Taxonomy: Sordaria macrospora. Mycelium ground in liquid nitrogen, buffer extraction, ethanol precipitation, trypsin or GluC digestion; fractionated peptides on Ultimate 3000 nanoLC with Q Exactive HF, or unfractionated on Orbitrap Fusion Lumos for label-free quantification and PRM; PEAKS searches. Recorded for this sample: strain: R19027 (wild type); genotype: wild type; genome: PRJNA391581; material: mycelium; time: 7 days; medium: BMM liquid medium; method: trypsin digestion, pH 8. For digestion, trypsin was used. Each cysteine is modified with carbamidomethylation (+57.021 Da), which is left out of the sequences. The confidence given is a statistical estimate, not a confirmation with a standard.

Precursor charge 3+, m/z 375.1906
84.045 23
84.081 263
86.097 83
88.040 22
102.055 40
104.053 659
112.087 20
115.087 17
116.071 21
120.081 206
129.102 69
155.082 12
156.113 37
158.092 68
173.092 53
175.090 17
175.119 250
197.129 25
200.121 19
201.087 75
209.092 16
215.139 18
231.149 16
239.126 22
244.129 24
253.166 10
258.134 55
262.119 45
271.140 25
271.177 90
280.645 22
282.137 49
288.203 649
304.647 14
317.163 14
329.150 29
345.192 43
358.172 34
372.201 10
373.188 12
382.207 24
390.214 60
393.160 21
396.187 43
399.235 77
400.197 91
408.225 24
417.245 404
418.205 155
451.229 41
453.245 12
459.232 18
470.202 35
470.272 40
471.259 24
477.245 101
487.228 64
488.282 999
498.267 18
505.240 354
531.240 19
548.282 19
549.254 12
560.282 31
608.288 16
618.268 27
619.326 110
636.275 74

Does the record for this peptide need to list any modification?
No reportable modification.

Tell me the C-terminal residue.
Residue: arginine (R).

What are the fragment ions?
mz,ion
84.05,E-H2O immonium
84.08,K-NH3 immonium
86.10,L/I immonium
88.04,a1
102.06,E immonium
104.05,M immonium
112.09,R-NH3 immonium
120.08,F immonium
158.09,y1-NH3
173.09,int AE-CO
175.12,y1
200.12,y3-H2O^2+
201.09,int AE
244.13,b2
262.12,int GGF
271.18,y2-NH3
288.20,y2
358.17,b4
390.21,int KGGF
393.16,int GGFM
399.24,y3-H2O
417.25,y3
470.27,y4-H2O
471.26,y4-NH3
477.25,a5
487.23,b5-H2O
488.28,y4
505.24,b5
608.29,a6
618.27,b6-H2O
619.33,y5
636.28,b6

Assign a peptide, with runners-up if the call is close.
DKGGFMAELR
Reliability: 99%